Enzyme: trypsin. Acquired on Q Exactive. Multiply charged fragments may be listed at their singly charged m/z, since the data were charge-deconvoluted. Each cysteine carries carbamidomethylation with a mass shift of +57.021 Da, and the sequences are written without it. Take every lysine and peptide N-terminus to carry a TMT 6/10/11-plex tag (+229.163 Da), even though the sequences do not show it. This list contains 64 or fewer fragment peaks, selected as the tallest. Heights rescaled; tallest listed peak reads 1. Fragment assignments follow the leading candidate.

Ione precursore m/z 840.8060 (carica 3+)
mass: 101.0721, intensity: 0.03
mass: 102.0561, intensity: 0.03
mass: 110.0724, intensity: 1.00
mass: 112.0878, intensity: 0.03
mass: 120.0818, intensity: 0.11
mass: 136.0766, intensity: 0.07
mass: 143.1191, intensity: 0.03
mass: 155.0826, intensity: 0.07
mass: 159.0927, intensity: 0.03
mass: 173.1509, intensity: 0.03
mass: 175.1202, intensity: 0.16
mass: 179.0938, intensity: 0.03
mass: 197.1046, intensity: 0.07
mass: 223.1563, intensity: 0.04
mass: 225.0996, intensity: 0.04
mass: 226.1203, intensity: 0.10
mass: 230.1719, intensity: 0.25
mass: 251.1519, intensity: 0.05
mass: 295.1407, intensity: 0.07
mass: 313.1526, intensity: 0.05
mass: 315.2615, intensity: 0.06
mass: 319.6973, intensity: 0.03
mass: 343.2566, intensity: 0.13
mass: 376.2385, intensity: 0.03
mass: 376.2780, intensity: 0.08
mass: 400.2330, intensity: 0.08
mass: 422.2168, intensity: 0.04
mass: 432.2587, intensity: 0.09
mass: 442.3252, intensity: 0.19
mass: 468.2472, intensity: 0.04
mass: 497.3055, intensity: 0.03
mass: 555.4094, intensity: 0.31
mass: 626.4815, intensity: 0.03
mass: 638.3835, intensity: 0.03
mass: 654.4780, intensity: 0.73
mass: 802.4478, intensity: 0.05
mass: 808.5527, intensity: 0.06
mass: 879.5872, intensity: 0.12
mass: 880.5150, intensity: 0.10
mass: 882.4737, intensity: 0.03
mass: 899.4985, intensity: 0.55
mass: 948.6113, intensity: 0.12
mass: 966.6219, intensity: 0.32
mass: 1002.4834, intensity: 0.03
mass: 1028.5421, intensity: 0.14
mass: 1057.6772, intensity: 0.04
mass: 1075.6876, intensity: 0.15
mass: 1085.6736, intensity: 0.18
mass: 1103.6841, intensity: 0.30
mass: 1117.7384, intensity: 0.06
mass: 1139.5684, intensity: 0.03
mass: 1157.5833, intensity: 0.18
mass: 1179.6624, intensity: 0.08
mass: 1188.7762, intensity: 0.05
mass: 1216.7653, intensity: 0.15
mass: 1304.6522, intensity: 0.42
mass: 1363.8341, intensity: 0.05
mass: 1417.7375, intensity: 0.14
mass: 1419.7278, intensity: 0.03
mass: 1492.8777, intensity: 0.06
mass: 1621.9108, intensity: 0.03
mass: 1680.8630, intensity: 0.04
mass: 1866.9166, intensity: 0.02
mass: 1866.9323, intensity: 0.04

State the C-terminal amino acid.
Arginine (R).

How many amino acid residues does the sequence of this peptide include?
The peptide is 22 residues long.

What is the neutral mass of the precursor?
2519.396 Da, calculated as (m/z − 1.00728) × 3.

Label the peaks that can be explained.
y_1 (175.1202), y_4 (432.2587), y_8 (802.4478), y_9 (899.4985), y_10 (1028.5421), y_11 (1157.5833), y_12 (1304.6522), y_13 (1417.7375), y_18 (1866.9323), b_1 (343.2566), b_2 (442.3252), b_3 (555.4094), b_4 (654.4780), b_6 (808.5527), b_7 (879.5872), b_8 (966.6219), b_9 (1103.6841), b_10 (1216.7653), b_11 (1363.8341), b_12 (1492.8777), b_13 (1621.9108), y_9-17 (882.4737), y_11-18 (1139.5684), b_8-18 (948.6113), b_9-18 (1085.6736), a_1 (315.2615), a_4 (626.4815), a_9 (1075.6876), a_10 (1188.7762), internal-PG (155.0826), internal-SH-28 (197.1046), internal-HL-28 (223.1563), internal-SH (225.0996), internal-PGA (226.1203), internal-HL (251.1519), internal-PGAS (313.1526), internal-PGALE (468.2472), immonium E (102.0561), immonium H (110.0724), immonium R-17 (112.0878), immonium F (120.0818), whole tag (230.1719)

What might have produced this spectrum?
LVIVPGASHLFEEPGALESVAR, 99%

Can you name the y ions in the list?
y1, y4, y8, y9, y10, y11, y12, y13 and y18.